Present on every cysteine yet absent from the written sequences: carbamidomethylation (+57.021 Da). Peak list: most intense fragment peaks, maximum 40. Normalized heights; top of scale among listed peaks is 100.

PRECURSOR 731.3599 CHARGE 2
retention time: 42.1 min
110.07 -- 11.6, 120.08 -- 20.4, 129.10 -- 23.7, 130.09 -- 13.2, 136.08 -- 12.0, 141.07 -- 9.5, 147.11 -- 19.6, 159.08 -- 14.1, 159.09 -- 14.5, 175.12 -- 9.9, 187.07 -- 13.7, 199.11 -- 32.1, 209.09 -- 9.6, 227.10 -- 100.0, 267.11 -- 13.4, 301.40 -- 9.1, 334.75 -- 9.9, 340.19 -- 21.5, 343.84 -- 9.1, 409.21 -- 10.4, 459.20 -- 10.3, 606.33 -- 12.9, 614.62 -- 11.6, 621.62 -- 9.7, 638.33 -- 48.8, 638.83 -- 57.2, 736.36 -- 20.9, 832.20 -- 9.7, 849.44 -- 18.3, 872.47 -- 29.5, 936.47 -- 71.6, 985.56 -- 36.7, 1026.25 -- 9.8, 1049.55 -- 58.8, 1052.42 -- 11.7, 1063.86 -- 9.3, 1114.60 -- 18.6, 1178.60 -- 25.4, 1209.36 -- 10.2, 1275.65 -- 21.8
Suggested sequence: GEPELSLDDM[+15.9949]LVK
Est. probability: 99%
Modified residues: oxidation on M10
Theoretical neutral mass: 1460.7069 Da
Mass error: -1.1 ppm
Cleavages seen: 7 of 12
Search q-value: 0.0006
Measured neutral mass: 1460.705 Da
Order not fixed by the main ion series: G1-E2, D8-V12
Ion assignments: 936.47 [y8], 1049.55 [y9], 638.83 [y11(2+) M+1], 638.33 [y11(2+)], 985.56 [y9-64], 872.47 [y8-64], 1178.60 [y10], 129.10 [y1-18], 1275.65 [y11], 340.19 [PEL internal], 736.36 [y6], 147.11 [y1], 1114.60 [y10-64], 849.44 [y7], 159.08 [a2], 187.07 [b2], 130.09 [y1-17], 606.33 [y11-64(2+)]

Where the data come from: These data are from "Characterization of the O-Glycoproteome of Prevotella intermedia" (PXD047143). Source organism: Prevotella intermedia ATCC 25611 = DSM 20706. The digestion used trypsin. For these measurements the instrument was Orbitrap Fusion Lumos.